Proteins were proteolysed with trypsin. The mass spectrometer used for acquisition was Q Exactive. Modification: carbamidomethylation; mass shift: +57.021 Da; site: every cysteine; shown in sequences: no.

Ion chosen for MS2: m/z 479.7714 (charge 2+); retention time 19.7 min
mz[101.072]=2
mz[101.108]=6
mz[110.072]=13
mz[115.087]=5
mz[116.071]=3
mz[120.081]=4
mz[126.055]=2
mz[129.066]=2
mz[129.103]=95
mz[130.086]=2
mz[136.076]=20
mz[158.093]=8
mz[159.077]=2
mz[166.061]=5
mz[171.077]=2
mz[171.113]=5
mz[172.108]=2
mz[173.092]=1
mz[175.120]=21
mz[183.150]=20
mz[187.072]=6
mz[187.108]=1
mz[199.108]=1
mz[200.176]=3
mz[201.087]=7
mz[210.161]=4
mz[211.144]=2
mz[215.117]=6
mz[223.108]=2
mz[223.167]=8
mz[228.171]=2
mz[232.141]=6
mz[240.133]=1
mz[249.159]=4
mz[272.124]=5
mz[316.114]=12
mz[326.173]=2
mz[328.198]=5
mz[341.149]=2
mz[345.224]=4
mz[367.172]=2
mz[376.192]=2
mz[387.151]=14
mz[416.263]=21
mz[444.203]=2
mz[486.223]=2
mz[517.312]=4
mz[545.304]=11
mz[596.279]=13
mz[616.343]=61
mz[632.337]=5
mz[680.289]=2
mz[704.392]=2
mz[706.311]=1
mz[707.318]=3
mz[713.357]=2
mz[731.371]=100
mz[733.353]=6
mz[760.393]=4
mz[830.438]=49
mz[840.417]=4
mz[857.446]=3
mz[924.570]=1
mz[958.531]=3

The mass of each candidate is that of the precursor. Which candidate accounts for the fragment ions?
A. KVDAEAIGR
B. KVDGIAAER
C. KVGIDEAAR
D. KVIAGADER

Answer: A

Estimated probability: 0.99
Annotated peaks: [(101.108, "a1"), (158.093, "y1-NH3"), (159.077, "internal DA-CO"), (171.113, "internal IG"), (173.092, "internal AE-CO"), (175.120, "y1"), (187.072, "internal DA"), (199.108, "b4-NH3++"), (200.176, "a2"), (201.087, "internal AE"), (210.161, "b2-H2O"), (211.144, "b2-NH3"), (215.117, "y2-NH3"), (228.171, "b2"), (232.141, "y2"), (272.124, "internal AEA"), (316.114, "internal DAE"), (326.173, "b3-NH3"), (328.198, "y3-NH3"), (345.224, "y3"), (387.151, "internal DAEA"), (416.263, "y4"), (545.304, "y5"), (616.343, "y6"), (713.357, "y7-H2O"), (731.371, "y7"), (830.438, "y8"), (958.531, "prec")]